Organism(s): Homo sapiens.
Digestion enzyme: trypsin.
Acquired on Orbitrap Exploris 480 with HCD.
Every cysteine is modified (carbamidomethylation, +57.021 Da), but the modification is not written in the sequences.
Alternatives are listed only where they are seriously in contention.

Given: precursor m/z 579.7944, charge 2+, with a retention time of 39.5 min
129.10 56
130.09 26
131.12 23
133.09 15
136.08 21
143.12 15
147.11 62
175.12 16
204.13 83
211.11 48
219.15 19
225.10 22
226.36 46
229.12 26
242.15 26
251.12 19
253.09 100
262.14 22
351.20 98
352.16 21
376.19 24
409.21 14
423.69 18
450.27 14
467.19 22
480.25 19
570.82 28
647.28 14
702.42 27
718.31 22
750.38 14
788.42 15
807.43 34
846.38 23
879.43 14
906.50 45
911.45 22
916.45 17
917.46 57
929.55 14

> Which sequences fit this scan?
{"DHVDIVAFDK": "99%"}

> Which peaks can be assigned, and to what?
129.10 -> y1-H2O, 130.09 -> y1-NH3, 147.11 -> y1, 225.10 -> a2, 253.09 -> b2, 262.14 -> y2, 352.16 -> b3, 409.21 -> y3, 467.19 -> b4, 480.25 -> y4, 750.38 -> b7, 807.43 -> y7, 906.50 -> y8

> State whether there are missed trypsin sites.
No.

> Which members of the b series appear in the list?
b2, b3, b4 and b7.